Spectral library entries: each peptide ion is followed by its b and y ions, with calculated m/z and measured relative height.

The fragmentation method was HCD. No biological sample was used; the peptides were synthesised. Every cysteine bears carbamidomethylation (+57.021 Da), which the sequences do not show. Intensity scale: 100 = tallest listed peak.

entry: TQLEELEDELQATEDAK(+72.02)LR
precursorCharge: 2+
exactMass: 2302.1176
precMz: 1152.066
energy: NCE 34
mass: [175.119,230.114,288.203,343.198,559.356,904.473,975.511,1216.653]
h: [100,84,34,22,53,40,71,27]
assignment: ["y1","b2","y2","b3","y4","y7","y8","y10"]

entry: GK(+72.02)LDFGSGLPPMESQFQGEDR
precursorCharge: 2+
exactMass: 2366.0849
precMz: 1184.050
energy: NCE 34
mass: [175.119,258.145,290.146,371.229,476.210,486.256,604.269,662.285,690.346,710.812,751.337,834.399,879.396,947.483,966.428,1095.470,1226.511,1323.563,1420.616,1533.700,1590.722,1734.775]
h: [14,21,5,8,5,4,3,3,2,14,6,4,3,3,13,4,2,11,100,2,7,5]
assignment: ["y1","b2","y2","b3","y4","b4","y5","y11^2+","b6","y12^2+","y6","b8","y7","b9","y8","y9","y10","y11","y12","y13","y14","y16"]

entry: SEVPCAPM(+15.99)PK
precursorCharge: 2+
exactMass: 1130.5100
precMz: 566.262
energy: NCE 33
mass: [147.113,217.082,244.166,316.150,488.254,559.291]
h: [29,100,13,6,22,18]
assignment: ["y1","b2","y2","b3","y4","y5"]